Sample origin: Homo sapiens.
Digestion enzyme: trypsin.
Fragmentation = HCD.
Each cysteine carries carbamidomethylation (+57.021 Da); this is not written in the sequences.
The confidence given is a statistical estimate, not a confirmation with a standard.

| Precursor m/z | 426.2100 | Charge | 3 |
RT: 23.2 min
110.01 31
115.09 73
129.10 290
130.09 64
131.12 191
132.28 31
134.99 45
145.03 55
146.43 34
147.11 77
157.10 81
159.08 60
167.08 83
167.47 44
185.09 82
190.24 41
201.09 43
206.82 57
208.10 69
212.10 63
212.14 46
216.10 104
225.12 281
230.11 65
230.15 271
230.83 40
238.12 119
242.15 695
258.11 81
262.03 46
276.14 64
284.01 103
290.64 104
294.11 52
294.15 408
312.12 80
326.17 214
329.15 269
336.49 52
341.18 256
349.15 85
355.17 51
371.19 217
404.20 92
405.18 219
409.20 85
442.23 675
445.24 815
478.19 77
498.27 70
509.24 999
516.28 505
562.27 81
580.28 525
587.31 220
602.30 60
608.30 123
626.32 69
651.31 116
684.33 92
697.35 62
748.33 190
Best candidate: LQEAPSAASQM[+15.9949]K - secure
Calculated mass: 1275.6129 Da; Precursor mass error: -3.7 ppm; Share of listed intensity explained: 78%; Bond coverage: 8 of 11; From protein: Protein PRRC2B (PRRC2B, Q5JSZ5); Protein positions: 2201-2212; Species: Homo sapiens
Peak labels:
129.10  y1-H2O
130.09  y1-NH3
147.11  y1
157.10  internal PS-CO
159.08  internal SA
167.08  internal PS-H2O
185.09  internal PS
201.09  internal EA
212.10  internal SAA-H2O
216.10  internal SQ
225.12  b2-NH3
230.11  internal SAA
230.15  y2-CH4SO
242.15  b2
258.11  internal QE
276.14  y2-H2O
290.64  y5++
294.15  y2
329.15  internal QEA
371.19  b3
404.20  y3-H2O
405.18  y3-NH3
409.20  y8-H2O++
442.23  b4
445.24  y4-CH4SO
509.24  y4
516.28  y5-CH4SO
562.27  y5-H2O
580.28  y5
587.31  y6-CH4SO
608.30  b6-H2O
626.32  b6
651.31  y6
697.35  b7